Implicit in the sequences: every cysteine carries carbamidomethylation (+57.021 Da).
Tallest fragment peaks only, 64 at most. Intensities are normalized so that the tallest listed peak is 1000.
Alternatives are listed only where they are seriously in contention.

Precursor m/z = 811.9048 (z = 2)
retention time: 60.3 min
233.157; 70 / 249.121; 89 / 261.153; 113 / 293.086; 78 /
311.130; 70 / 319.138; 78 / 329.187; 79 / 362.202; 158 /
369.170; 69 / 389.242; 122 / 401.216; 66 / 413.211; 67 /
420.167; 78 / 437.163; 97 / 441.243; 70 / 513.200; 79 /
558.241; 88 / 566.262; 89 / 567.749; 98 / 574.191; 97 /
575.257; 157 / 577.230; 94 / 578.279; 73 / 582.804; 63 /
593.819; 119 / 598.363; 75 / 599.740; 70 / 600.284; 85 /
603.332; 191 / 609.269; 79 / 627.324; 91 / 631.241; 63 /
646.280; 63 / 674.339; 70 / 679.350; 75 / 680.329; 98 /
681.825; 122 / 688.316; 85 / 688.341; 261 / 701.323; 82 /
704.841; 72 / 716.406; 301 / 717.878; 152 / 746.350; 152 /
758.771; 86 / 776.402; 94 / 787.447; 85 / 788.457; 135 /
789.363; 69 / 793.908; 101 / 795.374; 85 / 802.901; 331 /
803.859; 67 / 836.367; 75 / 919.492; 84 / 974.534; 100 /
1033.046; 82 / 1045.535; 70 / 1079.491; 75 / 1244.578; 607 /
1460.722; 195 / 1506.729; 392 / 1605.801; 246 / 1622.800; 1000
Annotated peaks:
389.242	y3+ +IEK
603.332	y5+ +DV
716.406	y6+ +L
787.447	y7+ +A
1045.535	y9+ +EE
681.825	y12++ +TSE
261.153	b2+ +IF
362.202	b3+ +T
578.279	b5+ +SE
836.367	b7+ +EE
1244.578	y11-NH3+
746.350	y13-H2O++
802.901	parent-H2O++
1622.800	parent+
Sequences that fit:
- IFTSEEEALDVIEK (99%)
Modified residues: none
Monoisotopic mass: 1621.8087 Da
Mass error: -8.4 ppm
Intensity explained: 40%
Cleavages seen: 7 of 13
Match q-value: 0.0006
Measured neutral mass: 1621.795 Da
Order not shown by the fragments: I1-F2, S4-E5, D10-V11, I12-K14

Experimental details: Digestion enzyme: trypsin.